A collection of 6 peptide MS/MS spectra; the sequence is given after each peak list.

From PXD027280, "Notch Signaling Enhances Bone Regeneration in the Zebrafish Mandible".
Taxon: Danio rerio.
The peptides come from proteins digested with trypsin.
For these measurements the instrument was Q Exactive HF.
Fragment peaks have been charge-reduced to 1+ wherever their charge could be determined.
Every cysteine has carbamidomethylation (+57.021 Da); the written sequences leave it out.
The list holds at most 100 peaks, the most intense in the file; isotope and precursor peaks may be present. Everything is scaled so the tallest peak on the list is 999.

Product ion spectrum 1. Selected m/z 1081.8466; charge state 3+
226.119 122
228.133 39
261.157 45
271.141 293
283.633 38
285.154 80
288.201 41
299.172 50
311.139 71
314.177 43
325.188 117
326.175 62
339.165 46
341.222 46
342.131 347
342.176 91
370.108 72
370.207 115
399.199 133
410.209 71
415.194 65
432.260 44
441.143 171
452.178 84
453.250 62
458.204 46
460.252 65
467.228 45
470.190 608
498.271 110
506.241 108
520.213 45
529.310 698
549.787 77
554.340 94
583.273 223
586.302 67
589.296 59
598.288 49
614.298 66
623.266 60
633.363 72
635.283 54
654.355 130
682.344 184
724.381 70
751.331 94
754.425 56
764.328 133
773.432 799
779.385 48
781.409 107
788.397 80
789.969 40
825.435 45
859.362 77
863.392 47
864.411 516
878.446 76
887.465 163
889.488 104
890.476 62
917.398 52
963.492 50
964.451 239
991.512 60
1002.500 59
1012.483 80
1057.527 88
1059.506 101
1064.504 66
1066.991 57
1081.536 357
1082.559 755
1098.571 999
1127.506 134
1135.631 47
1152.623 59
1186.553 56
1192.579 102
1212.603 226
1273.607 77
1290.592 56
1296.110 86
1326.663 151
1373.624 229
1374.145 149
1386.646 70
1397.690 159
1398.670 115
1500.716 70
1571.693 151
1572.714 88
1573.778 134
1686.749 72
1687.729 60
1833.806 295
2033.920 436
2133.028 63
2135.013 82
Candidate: AAQAGVGVGDWVVSIFDANAEEMTHVEAQNK
P(correct): 0.99
Other possibilities: none found
Precursor mass error: -3.8 ppm
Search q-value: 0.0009
Species: Danio rerio
Interpreted peaks: int(AGV) = 228.133, y2 = 261.157, b3 = 271.141, int(AGVG) = 285.154, b4 = 342.176, b5 = 399.199, int(VGDW) = 458.204, y4 = 460.252, int(THVE) = 467.228, b6 = 498.271, y5 = 589.296, b8 = 654.355, y7 = 825.435, y16++ = 917.398, b11 = 1012.483, y9 = 1057.527, y19++ = 1066.991, y10 = 1186.553, y25++ = 1373.624, y12 = 1386.646, y14 = 1571.693, y15 = 1686.749, y16 = 1833.806, y18 = 2033.920, y19 = 2133.028

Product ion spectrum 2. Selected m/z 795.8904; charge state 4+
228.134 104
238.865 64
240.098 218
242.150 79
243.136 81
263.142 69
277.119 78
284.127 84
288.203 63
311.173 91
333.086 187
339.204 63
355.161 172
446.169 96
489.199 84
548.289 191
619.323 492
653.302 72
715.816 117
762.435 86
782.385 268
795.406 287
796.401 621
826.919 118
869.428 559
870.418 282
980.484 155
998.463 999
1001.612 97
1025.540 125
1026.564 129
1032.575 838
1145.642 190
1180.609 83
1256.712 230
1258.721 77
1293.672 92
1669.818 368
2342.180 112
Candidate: QTFEVDTFKPFTVEIVDSVESYAEMLR
P(correct): 0.90
Other possibilities: none found
Precursor mass error: -1.5 ppm
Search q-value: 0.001
Species: Danio rerio
Interpreted peaks: int(EI) = 243.136, int(FE) = 277.119, y2 = 288.203, b4-NH3 = 489.199, y4 = 548.289, y5 = 619.323, y6 = 782.385, y7 = 869.428, y15++ = 870.418, y8 = 998.463, y20++ = 1180.609, b14 = 1669.818, y20-H2O = 2342.180

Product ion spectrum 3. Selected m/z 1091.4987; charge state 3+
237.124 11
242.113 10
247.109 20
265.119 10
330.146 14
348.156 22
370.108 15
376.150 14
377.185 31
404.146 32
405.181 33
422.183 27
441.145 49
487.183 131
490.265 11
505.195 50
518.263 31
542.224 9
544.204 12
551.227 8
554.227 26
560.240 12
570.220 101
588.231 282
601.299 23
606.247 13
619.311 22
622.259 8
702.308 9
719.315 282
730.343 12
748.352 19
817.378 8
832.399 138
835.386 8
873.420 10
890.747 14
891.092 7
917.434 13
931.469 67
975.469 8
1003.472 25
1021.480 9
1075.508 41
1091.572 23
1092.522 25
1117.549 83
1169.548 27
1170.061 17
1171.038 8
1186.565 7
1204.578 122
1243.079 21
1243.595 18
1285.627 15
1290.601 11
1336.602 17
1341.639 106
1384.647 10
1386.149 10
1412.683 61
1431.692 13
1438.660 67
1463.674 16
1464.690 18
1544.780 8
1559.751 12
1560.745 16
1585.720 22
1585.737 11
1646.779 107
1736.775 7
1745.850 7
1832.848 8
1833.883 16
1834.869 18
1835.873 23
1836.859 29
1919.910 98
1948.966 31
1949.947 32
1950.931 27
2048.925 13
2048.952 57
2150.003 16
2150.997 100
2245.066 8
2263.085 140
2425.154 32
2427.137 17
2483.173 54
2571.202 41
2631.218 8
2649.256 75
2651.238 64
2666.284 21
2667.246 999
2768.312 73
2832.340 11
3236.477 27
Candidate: [-17.0265]-QEYTTPSGYLTESSVSFAHSWVLPAESCR
P(correct): 0.99
Other possibilities: none found
Precursor mass error: -0.8 ppm
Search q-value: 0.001
Species: Danio rerio
Interpreted peaks: int(YT-CO) = 237.124, int(PSG) = 242.113, int(YT-H2O) = 247.109, int(YT) = 265.119, a3 = 376.150, b3 = 404.146, int(PSGY) = 405.181, y3 = 422.183, b4-H2O = 487.183, b4 = 505.195, int(PSGYL) = 518.263, y4 = 551.227, b5-H2O = 588.231, b5 = 606.247, int(PSGYLT) = 619.311, y5 = 622.259, y6 = 719.315, y7 = 832.399, y15++ = 873.420, y8 = 931.469, y19++ = 1075.508, y9 = 1117.549, y10-H2O = 1186.565, y10 = 1204.578, y11 = 1341.639, y25++ = 1384.647, y12 = 1412.683, y13 = 1559.751, y13 13C = 1560.745, y14 = 1646.779, y15 = 1745.850, y17 = 1919.910, y18 = 2048.952, y19 = 2150.003, y20-H2O = 2245.066, y20 = 2263.085, y22 = 2483.173, y24-H2O = 2649.256, b24 = 2651.238, y24 = 2667.246, y25 = 2768.312

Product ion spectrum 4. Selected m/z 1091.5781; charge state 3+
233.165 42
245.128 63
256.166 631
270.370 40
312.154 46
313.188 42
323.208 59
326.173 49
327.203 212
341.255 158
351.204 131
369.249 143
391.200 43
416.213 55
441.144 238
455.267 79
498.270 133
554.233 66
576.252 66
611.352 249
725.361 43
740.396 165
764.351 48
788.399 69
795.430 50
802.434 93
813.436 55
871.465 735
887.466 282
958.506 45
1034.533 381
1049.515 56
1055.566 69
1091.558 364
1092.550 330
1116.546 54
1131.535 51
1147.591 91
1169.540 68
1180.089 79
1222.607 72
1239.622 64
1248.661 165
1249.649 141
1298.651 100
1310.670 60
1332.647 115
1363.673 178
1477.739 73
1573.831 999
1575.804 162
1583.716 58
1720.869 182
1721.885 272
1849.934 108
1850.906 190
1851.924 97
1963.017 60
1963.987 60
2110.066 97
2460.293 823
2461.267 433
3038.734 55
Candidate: ALAIAQSGTPGPVFIEFPIDTLYPYHVVEK
P(correct): 0.90
Other possibilities: none found
Precursor mass error: -1.4 ppm
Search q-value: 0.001
Species: Danio rerio
Interpreted peaks: int(FP) = 245.128, b3 = 256.166, int(IAQ) = 313.188, int(PID) = 326.173, a4 = 341.255, int(PGPV) = 351.204, b4 = 369.249, int(PGPVF) = 498.270, y5 = 611.352, int(PYHVVE) = 725.361, b9-H2O = 795.430, b9 = 813.436, y7 = 871.465, y8 = 1034.533, y17++ = 1055.566, y9 = 1147.591, y10 = 1248.661, y11 = 1363.673, y13 = 1573.831, y14 = 1720.869, y14 13C = 1721.885, y15 = 1849.934, y16 = 1963.017, y17 = 2110.066, y21 = 2460.293

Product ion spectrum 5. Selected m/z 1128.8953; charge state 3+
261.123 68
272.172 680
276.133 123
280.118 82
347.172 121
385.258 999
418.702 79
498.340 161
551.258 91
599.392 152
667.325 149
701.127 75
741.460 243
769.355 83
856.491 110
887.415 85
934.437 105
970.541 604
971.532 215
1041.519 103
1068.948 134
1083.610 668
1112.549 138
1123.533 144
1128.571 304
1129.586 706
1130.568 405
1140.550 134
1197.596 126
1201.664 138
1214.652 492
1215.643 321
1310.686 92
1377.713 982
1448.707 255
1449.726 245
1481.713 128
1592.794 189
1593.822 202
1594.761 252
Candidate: AFQLDFYHTPLM[+15.9949]IGAAGSAYMINDAATILPR
P(correct): 0.90
Other possibilities: none found
Precursor mass error: -1.2 ppm
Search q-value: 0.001
Species: Danio rerio
Interpreted peaks: y2 = 272.172, int(FQ) = 276.133, b3 = 347.172, y3 = 385.258, y4 = 498.340, y5 = 599.392, b11++ = 667.325, y7 = 741.460, y8 = 856.491, y9 = 970.541, y10 = 1083.610, b9 = 1123.533, y11 = 1214.652, y12 = 1377.713, y15 = 1592.794

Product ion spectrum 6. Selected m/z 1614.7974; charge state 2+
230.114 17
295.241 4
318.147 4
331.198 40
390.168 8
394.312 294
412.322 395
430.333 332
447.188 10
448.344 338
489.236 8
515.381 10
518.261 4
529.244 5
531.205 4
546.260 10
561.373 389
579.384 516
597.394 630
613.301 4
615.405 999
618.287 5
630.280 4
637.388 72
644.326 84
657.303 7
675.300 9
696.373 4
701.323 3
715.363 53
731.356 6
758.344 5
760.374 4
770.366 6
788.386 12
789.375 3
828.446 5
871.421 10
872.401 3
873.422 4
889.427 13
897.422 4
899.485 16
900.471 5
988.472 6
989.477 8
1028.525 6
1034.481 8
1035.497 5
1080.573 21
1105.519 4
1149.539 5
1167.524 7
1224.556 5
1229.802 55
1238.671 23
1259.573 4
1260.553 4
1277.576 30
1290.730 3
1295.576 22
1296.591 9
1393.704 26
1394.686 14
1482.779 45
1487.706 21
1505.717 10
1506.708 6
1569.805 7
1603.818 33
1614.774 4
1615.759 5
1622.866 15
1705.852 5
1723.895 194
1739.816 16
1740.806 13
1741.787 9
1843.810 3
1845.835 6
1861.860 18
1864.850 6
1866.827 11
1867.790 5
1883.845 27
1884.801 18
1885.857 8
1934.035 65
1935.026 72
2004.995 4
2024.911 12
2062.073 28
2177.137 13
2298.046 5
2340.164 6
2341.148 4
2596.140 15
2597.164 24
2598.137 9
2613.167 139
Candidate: GPYEVELTYDGAPIPGSPFPIEAIAPTDPSK
P(correct): 0.90
Other possibilities: none found
Precursor mass error: -3.5 ppm
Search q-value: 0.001
Species: Danio rerio
Interpreted peaks: b3 = 318.147, y3 = 331.198, b4 = 447.188, a5 = 518.261, b5 = 546.260, y6 = 644.326, b6 = 675.300, y7 = 715.363, b7-H2O = 770.366, b7 = 788.386, y8 = 828.446, b8-H2O = 871.421, b8 = 889.427, y9 = 899.485, y10 = 1028.525, b9-H2O = 1034.481, b10 = 1167.524, b11 = 1224.556, y12 = 1238.671, b12-H2O = 1277.576, b12 = 1295.576, y14 = 1482.779, b14-H2O = 1487.706, b14 = 1505.717, b14 13C = 1506.708, y15 = 1569.805, y17 = 1723.895, y19 = 1934.035, y19 13C = 1935.026, y21 = 2062.073, y22 = 2177.137, y23 = 2340.164, y23 13C = 2341.148